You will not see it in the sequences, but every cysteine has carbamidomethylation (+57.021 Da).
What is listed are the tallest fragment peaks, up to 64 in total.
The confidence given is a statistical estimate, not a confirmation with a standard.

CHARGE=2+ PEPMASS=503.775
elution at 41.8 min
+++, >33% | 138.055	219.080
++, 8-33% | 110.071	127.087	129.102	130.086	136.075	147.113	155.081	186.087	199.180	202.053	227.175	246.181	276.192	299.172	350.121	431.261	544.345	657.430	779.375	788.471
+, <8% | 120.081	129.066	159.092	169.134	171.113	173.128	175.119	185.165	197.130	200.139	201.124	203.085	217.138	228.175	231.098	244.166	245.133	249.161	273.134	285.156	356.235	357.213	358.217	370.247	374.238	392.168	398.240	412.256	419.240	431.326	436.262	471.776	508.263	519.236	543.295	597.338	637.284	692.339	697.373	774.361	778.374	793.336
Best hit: AM[+15.9949]MLLGQVK (prob. 99%)
Theoretical neutral mass: 1005.5351 Da
Backbone bonds with an ion: 7 of 8
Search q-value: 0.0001
Source protein: Cholesteryl ester transfer protein (CETP, P11597)
Position in protein: 65-73
Protein's organism: Homo sapiens
Observed mass: 1005.535 Da
What each peak is: 129.102 = y1-H2O; 130.086 = y1-NH3; 147.113 = y1; 155.081 = b2-CH4SO; 219.080 = b2; 246.181 = y2; 285.156 = internal-GQV; 299.172 = internal-LGQ; 350.121 = b3; 357.213 = y3-NH3; 358.217 = internal-MLL; 374.238 = y3; 392.168 = internal-M[+15.9949]ML; 398.240 = internal-LGQV; 412.256 = internal-LLGQ; 431.261 = y4; 471.776 = precursor-CH4SO++; 544.345 = y5; 657.430 = y6; 697.373 = b7-CH4SO; 788.471 = y7

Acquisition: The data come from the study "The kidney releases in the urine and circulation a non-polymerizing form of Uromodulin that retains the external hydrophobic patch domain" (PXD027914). The biological material was derived from Homo sapiens. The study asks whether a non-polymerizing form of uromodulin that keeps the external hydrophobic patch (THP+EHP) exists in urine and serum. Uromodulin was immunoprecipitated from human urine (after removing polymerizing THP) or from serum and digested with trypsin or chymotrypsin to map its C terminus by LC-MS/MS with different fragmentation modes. The sample: material: urine; method: Orbitrap Exploris 480, FAIMS 3 compensation voltages, 180 min gradient. Protease: trypsin. Fragmentation was done with HCD.